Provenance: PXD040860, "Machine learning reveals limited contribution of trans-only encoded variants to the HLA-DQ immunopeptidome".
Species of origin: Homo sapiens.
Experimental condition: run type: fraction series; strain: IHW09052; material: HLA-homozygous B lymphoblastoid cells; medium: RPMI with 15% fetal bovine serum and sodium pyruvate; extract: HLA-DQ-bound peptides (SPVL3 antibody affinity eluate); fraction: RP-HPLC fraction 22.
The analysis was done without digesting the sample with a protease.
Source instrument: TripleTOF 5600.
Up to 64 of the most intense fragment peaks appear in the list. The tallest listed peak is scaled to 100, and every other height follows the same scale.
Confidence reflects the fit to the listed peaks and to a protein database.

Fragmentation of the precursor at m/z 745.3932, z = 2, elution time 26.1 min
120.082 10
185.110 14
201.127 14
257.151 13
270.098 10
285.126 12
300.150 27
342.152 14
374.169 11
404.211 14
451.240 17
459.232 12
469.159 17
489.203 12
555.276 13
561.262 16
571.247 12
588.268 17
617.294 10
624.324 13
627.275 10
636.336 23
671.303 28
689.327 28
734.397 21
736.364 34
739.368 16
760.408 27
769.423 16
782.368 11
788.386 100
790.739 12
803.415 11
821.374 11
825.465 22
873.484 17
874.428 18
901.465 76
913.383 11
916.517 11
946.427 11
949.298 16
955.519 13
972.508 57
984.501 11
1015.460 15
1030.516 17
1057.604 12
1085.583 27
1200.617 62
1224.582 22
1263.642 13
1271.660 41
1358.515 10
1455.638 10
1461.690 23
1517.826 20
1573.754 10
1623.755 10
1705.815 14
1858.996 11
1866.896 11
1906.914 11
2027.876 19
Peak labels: {"588.268": "b5", "689.327": "b6", "788.386": "b7", "901.465": "b8", "451.240": "b8^2+", "972.508": "b9", "1085.583": "b10", "1200.617": "b11", "1271.660": "b12", "636.336": "b12^2+", "201.127": "y2-H2O", "571.247": "b5-NH3", "671.303": "b6-H2O"}
Putative IDs:
1. RSTQDTVIALDALS, confident
Error: -4.4 ppm | Matched intensity: 40% | Cleavages seen: 8 of 13 | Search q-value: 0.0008 | Order taken from the database: R1-D5, L13-S14